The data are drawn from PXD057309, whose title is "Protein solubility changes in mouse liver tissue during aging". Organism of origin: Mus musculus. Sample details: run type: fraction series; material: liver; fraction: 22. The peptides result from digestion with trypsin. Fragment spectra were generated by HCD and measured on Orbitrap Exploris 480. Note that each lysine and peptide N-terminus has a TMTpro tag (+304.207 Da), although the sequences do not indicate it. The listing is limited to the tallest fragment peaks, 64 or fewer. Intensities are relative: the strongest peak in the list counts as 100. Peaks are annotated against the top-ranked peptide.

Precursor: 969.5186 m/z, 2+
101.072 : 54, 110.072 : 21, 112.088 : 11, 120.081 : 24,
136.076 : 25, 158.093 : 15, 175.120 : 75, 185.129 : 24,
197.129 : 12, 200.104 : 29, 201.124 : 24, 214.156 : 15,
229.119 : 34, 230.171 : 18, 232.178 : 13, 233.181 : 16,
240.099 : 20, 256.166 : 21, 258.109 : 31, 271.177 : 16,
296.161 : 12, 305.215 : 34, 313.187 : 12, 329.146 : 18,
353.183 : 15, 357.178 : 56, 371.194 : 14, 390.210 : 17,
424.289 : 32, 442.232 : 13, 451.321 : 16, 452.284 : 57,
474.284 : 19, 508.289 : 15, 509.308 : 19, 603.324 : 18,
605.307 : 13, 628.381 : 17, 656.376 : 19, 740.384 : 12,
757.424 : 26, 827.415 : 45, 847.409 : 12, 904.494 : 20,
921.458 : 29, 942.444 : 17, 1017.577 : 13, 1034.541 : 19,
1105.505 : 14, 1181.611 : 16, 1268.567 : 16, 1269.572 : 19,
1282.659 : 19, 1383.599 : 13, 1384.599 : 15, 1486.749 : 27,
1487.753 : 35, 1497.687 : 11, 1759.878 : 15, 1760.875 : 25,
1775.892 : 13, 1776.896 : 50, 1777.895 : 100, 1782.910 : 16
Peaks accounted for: y1+ +R = 175.120, y4+ +GYI = 508.289, y8+ = 921.458, y9+ +L = 1034.541, y10+ +F = 1181.611, y11+ +T = 1282.659, y13+ +GF = 1486.749, b1+ +F = 452.284, b2+ +G = 509.308, b3+ +F = 656.376, b4+ +T = 757.424, b5+ +F = 904.494, b6+ +L = 1017.577, b11+ = 1487.753, y1-NH3+ = 158.093, y2-NH3+ = 271.177, y5-NH3+ = 605.307, y7-NH3+ = 847.409, a1+ = 424.289, a3+ = 628.381, imm Q = 101.072, imm R-NH3 = 112.088, imm F = 120.081, imm Y = 136.076, whole tag = 305.215
Best candidate: FGFTFLGNQNGYIR - 99%
Formula: C85[13C]7H133N21[15N]2O23; Calculated monoisotopic mass: 1937.0120 Da; Error: +5.5 ppm; Explained intensity: 43%; Organism: Mus musculus; Observed mass: 1937.023 Da